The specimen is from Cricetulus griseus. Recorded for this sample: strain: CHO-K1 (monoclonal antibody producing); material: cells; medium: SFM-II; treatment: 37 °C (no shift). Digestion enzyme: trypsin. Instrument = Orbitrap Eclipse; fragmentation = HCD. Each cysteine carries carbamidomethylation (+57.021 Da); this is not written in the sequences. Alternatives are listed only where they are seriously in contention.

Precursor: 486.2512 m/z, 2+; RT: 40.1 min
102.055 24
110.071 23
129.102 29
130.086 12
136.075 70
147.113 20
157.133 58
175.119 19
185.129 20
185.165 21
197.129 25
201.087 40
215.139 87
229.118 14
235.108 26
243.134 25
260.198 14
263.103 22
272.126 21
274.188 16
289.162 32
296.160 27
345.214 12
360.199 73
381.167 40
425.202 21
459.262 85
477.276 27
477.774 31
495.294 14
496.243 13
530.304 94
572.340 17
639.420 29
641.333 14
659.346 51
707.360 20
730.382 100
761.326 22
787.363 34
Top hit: ALDLMHSGK - very likely, 90%
Mods: none
Molecular formula: C41H70N12O13S
Monoisotopic mass: 970.4906 Da
Error: -2.8 ppm
Intensity explained: 15%
Cleavages seen: 2 of 8
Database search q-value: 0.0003
Protein: S-(hydroxymethyl)glutathione dehydrogenase (Adh5, A0A061ILB4)
Residues: 358-366
Organism: Cricetulus griseus
Observed mass: 970.488 Da
Stretches of unproven order: A1-L2, D3-G8
Assigned peaks:
- 147.113: y1+ +K
- 787.363: y7+
- 185.129: b2+ +AL
- 129.102: y1-H2O+
- 130.086: y1-NH3+
- 157.133: a2+
- 110.071: imm H